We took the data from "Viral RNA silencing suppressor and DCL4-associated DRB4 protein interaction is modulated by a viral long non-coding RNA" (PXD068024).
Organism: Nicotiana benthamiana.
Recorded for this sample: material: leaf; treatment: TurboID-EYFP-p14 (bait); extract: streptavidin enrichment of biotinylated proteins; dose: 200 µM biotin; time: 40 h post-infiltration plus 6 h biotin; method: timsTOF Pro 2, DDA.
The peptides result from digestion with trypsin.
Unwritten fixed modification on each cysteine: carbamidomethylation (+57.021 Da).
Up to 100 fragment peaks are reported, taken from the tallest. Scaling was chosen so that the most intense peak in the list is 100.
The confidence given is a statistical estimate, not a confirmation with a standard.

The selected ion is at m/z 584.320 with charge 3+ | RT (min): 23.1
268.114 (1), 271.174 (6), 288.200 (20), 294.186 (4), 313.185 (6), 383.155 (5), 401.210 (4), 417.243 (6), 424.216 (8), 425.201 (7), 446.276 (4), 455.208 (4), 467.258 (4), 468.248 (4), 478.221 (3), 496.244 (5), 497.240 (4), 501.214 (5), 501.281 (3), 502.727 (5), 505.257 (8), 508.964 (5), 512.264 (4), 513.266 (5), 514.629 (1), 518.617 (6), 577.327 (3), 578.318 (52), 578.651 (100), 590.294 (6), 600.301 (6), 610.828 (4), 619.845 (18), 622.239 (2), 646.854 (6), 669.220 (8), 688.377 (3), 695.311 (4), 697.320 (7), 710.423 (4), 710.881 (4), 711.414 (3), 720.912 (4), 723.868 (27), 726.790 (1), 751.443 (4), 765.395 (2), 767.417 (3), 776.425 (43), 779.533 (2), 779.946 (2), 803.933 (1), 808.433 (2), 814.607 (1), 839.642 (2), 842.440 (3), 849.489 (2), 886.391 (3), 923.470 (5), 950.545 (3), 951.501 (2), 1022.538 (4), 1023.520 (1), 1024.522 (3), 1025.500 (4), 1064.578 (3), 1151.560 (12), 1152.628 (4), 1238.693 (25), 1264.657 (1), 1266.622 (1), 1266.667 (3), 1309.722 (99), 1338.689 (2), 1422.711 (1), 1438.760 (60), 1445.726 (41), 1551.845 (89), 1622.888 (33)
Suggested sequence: QAIEASDAVRPIPDIR [firm, 99%]
Mods: none
Precursor neutral mass: 1749.938 Da
Residues whose order the peaks leave open: D7-R10, P11-D14, I15-R16
Assignments:
271.174 → y(2)-17
288.200 → y(2)
313.185 → b(3)
424.216 → b(4)-18
425.201 → b(4)-17
496.244 → b(5)-17
512.264 → b(10)-18^2
513.266 → b(5)
578.318 → parent-18^3
578.651 → parent-17^3
600.301 → b(6)
619.845 → y(11)^2
646.854 → y(12)-17^2
697.320 → b(7)-18
710.423 → y(6)
710.881 → y(13)-18^2
723.868 → b(14)-17^2
767.417 → y(14)-18^2
776.425 → y(14)^2
849.489 → y(7)-17
1023.520 → b(10)-18
1238.693 → y(11)
1309.722 → y(12)
1438.760 → y(13)
1445.726 → b(14)-18
1551.845 → y(14)
1622.888 → y(15)